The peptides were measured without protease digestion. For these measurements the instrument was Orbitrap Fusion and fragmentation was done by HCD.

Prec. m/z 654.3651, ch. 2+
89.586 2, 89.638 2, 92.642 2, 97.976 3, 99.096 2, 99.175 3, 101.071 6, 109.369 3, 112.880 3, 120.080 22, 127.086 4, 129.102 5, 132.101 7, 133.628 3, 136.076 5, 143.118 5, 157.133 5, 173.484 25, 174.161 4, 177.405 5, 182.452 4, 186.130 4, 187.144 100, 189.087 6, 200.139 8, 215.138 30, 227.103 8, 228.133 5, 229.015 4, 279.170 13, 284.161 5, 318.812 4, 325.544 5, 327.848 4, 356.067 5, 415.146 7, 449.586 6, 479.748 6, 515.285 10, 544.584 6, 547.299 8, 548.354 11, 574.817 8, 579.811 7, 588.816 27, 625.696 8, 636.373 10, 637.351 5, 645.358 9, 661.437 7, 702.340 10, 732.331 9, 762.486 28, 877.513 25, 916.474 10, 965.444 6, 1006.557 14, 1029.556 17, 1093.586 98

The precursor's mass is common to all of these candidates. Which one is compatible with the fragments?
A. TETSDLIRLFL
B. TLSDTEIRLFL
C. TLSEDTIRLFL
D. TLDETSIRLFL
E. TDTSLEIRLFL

(C)
Number of matched b and y ions: 8 for A, 12 for B, 14 for C, 11 for D and 8 for E.

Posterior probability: 0.99
Fragment annotation: 120.080 (Imm-F) | 132.101 (y1) | 187.144 (a2) | 215.138 (b2) | 279.170 (y2) | 284.161 (b3-H2O) | 515.285 (b9(2+)) | 547.299 (y9(2+)) | 548.354 (y4) | 579.811 (b10-H2O(2+)) | 588.816 (b10(2+)) | 645.358 (prec-H2O(2+)) | 661.437 (y5) | 762.486 (y6) | 877.513 (y7) | 916.474 (b8) | 1006.557 (y8) | 1029.556 (b9) | 1093.586 (y9)